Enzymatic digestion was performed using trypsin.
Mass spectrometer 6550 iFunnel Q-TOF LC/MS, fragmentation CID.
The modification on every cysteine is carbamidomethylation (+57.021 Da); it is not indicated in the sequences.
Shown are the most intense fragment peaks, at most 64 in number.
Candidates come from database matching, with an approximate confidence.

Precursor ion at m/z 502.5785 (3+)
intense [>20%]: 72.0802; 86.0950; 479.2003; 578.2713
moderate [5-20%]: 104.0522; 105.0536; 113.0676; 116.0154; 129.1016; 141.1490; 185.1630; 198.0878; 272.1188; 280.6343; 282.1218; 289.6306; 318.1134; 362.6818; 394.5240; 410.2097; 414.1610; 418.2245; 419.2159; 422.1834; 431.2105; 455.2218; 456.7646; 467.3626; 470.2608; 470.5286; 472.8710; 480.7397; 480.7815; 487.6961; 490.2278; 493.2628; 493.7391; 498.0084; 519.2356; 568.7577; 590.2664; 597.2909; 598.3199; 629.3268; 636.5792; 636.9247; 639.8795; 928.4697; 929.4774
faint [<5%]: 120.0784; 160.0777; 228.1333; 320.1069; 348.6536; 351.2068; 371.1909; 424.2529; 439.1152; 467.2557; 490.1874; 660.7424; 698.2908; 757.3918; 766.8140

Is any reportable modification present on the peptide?
No.

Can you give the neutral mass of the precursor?
Evaluating 3 × (m/z − 1.00728) gives 1504.714 Da.

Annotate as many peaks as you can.
422.1834: y3 | 479.2003: y4 | 578.2713: y5 | 490.2278: y9(2+) | 272.1188: b3 | 371.1909: b4 | 470.2608: b5 | 598.3199: b7 | 928.4697: b10 | 280.6343: y5-H2O(2+) | 129.1016: a2 | 228.1333: int. VGA | 72.0802: imm V | 86.0950: imm L/I

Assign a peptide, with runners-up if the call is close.
VGDVVGAGCLVGSCR, 99%

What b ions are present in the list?
b3, b4, b5, b7 and b10.

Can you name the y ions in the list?
y3, y4, y5 and y9.